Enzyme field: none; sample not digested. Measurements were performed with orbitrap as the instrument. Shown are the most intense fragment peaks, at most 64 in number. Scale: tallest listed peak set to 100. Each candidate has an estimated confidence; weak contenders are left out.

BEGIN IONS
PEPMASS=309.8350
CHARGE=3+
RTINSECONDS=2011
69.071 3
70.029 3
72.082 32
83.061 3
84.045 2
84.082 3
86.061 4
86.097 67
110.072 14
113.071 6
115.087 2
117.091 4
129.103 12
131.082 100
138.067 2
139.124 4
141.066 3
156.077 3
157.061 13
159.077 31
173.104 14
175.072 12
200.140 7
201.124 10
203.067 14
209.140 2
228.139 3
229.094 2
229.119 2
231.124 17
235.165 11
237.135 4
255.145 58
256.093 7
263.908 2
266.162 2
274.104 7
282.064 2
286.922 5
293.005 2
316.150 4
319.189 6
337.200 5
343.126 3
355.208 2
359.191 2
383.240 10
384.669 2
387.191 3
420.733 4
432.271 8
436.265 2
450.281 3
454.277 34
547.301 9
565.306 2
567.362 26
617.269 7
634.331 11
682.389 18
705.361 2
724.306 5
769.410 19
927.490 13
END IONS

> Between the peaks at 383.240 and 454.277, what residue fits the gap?
The spacing of 71.037 matches alanine (A), whose residue mass is 71.037.

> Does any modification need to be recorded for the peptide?
Nope.

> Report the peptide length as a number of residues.
Its length is 9 residues.

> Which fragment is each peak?
131.082 a2; 86.097 immonium L/I; 255.145 y2; 454.277 y4; 72.082 immonium V; 159.077 b2; 567.362 y5; 682.389 y6; 203.067 internal SD; 110.072 immonium H; 927.490 precursor; 175.072 internal SD-CO; 383.240 y3; 201.124 internal DI-CO; 274.104 internal ASD; 200.140 internal AK; 256.093 internal ASD-H2O; 337.200 internal AKH; 420.733 y8++; 237.135 y2-H2O; 316.150 internal SDI; 450.281 internal IAKH; 141.066 b2-H2O; 343.126 b4-H2O; 84.082 immonium K-NH3; 436.265 y4-H2O; 266.162 internal KH; 229.119 internal DI

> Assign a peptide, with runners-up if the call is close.
- SASDIAKHV (99%)

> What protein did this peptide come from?
Ubiquitin-like protein 3 (UBL3, O95164), residues 31 to 39.